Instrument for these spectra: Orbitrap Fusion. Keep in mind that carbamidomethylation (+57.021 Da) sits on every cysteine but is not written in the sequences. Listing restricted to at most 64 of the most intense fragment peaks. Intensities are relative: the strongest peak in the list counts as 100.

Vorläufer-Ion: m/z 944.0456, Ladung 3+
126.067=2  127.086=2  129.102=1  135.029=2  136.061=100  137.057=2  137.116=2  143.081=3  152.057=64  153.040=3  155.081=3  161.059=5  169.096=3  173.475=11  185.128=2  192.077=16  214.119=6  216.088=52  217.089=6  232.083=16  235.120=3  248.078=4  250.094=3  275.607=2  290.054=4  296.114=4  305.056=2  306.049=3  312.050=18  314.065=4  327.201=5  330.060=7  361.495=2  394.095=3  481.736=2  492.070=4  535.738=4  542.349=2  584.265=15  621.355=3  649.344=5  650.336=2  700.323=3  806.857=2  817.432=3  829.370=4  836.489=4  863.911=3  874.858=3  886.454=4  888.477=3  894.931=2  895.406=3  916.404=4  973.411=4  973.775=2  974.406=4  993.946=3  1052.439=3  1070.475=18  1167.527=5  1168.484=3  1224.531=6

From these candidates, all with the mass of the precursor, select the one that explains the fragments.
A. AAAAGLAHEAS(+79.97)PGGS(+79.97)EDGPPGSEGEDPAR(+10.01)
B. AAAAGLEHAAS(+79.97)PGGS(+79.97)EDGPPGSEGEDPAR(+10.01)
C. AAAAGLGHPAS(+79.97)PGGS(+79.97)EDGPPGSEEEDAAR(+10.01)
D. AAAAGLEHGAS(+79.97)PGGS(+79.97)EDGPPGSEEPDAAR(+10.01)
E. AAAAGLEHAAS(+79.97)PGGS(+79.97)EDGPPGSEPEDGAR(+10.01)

Result: C, AAAAGLGHPAS(+79.97)PGGS(+79.97)EDGPPGSEEEDAAR(+10.01). Totals of matched b and y ions: 3 for A, 3 for B, 15 for C, 4 for D and 3 for E.

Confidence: 0.99
Labelled peaks:
y10: 1070.475
y11²⁺: 584.265
y12: 1224.531
b3: 214.119
b8: 649.344
y11: 1167.527
y3: 327.201
b11-H3PO4: 886.454
y9+i: 974.406
y10²⁺: 535.738
y9: 973.411
y8: 916.404
y7: 829.370
y6: 700.323
a8: 621.355
y18-H3PO4²⁺: 874.858
b2: 143.081
b10: 817.432
y10-H2O: 1052.439
b8+i: 650.336
y1: 185.128